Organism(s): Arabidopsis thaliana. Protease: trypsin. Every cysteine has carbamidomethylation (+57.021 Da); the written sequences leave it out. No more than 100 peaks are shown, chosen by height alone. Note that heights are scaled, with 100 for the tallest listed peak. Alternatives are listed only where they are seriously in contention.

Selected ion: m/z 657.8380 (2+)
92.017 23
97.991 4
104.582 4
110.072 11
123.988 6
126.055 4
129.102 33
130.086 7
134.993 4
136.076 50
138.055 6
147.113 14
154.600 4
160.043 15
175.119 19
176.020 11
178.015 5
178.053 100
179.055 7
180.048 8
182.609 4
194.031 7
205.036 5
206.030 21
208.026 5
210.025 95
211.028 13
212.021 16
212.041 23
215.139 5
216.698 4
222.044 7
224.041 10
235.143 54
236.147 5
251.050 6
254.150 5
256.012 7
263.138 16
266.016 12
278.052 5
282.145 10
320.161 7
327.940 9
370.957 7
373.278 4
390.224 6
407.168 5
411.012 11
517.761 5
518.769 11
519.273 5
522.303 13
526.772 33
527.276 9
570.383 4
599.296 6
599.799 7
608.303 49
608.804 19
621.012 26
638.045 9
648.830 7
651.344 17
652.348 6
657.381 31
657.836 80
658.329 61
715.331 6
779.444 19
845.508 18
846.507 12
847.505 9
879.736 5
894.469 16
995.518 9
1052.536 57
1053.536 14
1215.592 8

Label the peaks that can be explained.
175.119  y1 +R
522.303  y4 +YAL
651.344  y5 +E
779.444  y6 +K
390.224  y6(2+)
894.469  y7 +D
995.518  y8 +T
1052.536  y9 +G
526.772  y9(2+)
1215.592  y10 +Y
608.303  y10(2+)
263.138  b2 +VY
320.161  b3 +G
517.761  y9-H2O(2+)
599.296  y10-H2O(2+)
235.143  a2
648.830  parent-H2O(2+)
657.836  parent(2+)
136.076  Imm-Y
236.147  a2 13C
527.276  y9(2+) 13C
599.799  y10-H2O(2+) 13C
608.804  y10(2+) 13C
652.348  y5 13C
1053.536  y9 13C

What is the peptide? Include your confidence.
VYGTDKEYALR
Est. probability: 0.99

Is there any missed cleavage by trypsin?
Cleavage was missed after K6, for a total of 1.

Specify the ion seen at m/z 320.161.
The annotation at m/z 320.161 is b3, which stands for the first 3 residues (VYG), charge 1+.

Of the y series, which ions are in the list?
y1, y4, y5, y6, y7, y8, y9 and y10.